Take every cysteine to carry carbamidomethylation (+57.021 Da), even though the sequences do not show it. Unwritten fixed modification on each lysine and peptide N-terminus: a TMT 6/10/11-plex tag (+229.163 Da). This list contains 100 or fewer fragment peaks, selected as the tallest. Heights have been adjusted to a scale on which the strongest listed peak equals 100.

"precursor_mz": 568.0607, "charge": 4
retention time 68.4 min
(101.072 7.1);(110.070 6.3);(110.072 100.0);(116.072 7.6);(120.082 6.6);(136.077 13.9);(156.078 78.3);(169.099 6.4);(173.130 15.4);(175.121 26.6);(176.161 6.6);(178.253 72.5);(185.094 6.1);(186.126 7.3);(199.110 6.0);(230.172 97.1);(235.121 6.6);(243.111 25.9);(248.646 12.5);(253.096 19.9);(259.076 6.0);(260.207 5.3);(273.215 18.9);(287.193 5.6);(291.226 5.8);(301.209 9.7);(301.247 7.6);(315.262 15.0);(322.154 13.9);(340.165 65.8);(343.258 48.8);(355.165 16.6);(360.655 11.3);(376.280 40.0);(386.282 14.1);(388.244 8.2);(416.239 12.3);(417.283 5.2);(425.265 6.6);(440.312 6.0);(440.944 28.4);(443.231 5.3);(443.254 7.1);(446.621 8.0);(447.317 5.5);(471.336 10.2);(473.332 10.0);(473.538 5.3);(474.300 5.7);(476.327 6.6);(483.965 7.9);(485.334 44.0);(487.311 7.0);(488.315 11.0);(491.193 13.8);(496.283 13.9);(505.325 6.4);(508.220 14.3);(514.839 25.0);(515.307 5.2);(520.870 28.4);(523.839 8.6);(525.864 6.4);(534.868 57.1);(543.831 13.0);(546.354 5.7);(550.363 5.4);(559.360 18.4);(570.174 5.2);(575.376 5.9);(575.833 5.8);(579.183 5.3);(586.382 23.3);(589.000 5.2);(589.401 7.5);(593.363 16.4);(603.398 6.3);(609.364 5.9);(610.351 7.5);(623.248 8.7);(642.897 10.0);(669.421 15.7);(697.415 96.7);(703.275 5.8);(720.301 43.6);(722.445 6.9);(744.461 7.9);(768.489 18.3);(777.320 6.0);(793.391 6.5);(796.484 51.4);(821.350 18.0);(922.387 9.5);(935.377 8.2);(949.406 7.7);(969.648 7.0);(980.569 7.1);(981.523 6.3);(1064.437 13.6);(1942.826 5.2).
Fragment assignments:
- 175.121: y(1) +R
- 508.220: y(3) +W[Dioxidation]D
- 623.248: y(4) +D
- 720.301: y(5) +P
- 360.655: y(5) 2+
- 821.350: y(6) +T
- 949.406: y(7) +Q
- 1064.437: y(8) +D
- 343.258: b(1) +L
- 386.282: b(3) 2+ +AK
- 485.334: b(5) 2+ +PT
- 534.868: b(6) 2+ +V
- 603.398: b(7) 2+ +H
- 440.944: b(8) 3+ +D
- 491.193: y(3)-NH3
- 703.275: y(5)-NH3
- 476.327: b(5)-H2O 2+
- 525.864: b(6)-H2O 2+
- 315.262: a(1)
- 101.072: imm(Q)
- 110.072: imm(H)
- 230.172: intact tag
Interpretation: LAKPTVHDQTPDW[Dioxidation]DR
Match confidence: 90%
Next best: n/a
Modifications: dioxidation on W13
Mass error: +10.2 ppm
Matched intensity: 35%
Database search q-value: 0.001
Organism: Desulfitobacterium hafniense
Observed mass: 2268.214 Da
Residues whose order the peaks leave open: A2-K3, P4-T5, W13-D14

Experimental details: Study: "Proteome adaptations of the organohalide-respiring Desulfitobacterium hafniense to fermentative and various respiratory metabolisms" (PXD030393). Organism of origin: Desulfitobacterium hafniense DCB-2. Experimental condition: strain: DCB-2; material: cells; extract: OFF-Gel peptide fraction; fraction: 05. Digestion protease: trypsin. These are HCD spectra acquired on Orbitrap Fusion Lumos.